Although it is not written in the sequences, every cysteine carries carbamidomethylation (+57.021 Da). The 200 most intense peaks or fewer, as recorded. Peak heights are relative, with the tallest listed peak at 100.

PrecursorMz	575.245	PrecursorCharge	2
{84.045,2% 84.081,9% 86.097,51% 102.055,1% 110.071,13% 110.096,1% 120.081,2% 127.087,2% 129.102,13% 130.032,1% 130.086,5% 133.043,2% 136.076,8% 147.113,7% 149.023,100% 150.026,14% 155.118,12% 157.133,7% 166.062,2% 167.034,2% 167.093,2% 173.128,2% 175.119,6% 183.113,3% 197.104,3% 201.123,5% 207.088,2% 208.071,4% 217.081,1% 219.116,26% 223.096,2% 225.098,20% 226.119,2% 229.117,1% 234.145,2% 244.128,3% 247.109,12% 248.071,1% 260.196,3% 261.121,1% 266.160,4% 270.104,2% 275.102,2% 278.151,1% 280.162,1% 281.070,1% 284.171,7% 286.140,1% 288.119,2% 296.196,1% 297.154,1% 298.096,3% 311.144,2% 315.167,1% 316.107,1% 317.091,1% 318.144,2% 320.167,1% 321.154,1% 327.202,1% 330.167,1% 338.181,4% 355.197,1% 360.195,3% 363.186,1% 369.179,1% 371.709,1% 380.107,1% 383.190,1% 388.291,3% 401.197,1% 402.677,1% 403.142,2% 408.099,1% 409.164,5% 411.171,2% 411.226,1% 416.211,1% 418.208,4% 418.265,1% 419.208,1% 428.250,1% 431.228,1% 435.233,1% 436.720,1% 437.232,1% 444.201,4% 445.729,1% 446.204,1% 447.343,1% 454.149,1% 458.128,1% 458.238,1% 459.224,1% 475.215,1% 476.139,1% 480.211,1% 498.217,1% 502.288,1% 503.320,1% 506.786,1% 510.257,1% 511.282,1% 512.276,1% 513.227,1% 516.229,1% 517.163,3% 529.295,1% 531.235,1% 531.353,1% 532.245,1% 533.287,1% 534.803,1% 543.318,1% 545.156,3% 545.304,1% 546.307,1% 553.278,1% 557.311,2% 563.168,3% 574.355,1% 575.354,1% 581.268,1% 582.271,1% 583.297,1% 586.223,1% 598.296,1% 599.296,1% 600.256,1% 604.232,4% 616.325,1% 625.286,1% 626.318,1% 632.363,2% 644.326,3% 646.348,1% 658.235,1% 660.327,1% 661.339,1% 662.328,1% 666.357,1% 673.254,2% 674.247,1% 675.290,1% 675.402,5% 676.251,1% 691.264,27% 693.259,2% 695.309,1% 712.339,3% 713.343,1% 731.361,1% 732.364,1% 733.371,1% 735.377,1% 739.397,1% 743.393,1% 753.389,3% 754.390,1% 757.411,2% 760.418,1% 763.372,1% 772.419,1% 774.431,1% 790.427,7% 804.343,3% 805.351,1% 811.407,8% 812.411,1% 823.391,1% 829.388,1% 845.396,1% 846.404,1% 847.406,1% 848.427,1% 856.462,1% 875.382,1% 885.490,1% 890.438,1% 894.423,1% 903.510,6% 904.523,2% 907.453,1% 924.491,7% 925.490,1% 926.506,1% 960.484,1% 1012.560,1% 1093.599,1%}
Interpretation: (pyro)-QYAISCCHK
How sure: confident
Next best: none
Monoisotopic mass: 1148.4743 Da
Share of listed intensity explained: 33%
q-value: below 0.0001
Precursor neutral mass: 1148.475 Da
Order not shown by the fragments: Q1-Y2
Fragment matches:
y1 +K	147.11
y2 +H	284.17
y3 +C	444.20
y4 +C	604.23
y5 +S	691.26
y6 +I	804.34
y6^2	402.68
y7 +A	875.38
b2 +(pyro)-QY	275.10
b4 +AI	459.22
y1-18	129.10
y1-17	130.09
y2-18	266.16
y4-18	586.22
y5-18	673.25
a1	84.05
a2	247.11
a3	318.14
a4	431.23
int. SCC	408.10
int. CCH	458.13
int. SCCH	545.16
imm K-17	84.08
imm L/I	86.10
imm H	110.07
imm C(cam)	133.04
imm Y	136.08
y6 13C	805.35
Probably co-isolated: M(ox)VLDTADKLK, charge 2, m/z 575.31; its peaks: y2 260.20, b3 360.20, y3 388.29, y4 503.32, y5 574.36, y6 675.40, y7 790.43, y8 903.51

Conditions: The sample is from Schistosoma mansoni. Enzyme: trypsin.